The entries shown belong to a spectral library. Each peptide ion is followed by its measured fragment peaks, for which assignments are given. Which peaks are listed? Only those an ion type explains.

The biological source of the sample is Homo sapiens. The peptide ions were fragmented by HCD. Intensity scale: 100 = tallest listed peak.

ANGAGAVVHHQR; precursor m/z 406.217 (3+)
* (110.0721, 10) (imm H)
* (169.0614, 24) (b2-NH3)
* (172.0724, 5) (int NG)
* (175.1196, 13) (y1)
* (186.0880, 28) (b2)
* (226.0829, 10) (b3-NH3)
* (228.1352, 20) (int GAV)
* (243.1101, 10) (b3)
* (257.1250, 11) (int GAGA)
* (289.1523, 33) (y4^2)
* (303.1789, 20) (y2)
* (338.6861, 21) (y5^2)
* (354.1423, 7) (b5-NH3)
* (388.2214, 22) (y6^2)
* (423.2103, 6) (y3-NH3)
* (423.7396, 11) (y7^2)
* (440.2385, 54) (y3)
* (452.2509, 100) (y8^2)
* (487.7694, 16) (y9^2)
* (516.2803, 51) (y10^2)
* (564.7886, 13) (y11-NH3^2)
* (573.2992, 9) (y11^2)
* (577.2978, 81) (y4)
* (676.3665, 63) (y5)
* (775.4343, 21) (y6)
* (903.4988, 9) (y8)
Conf.: 99%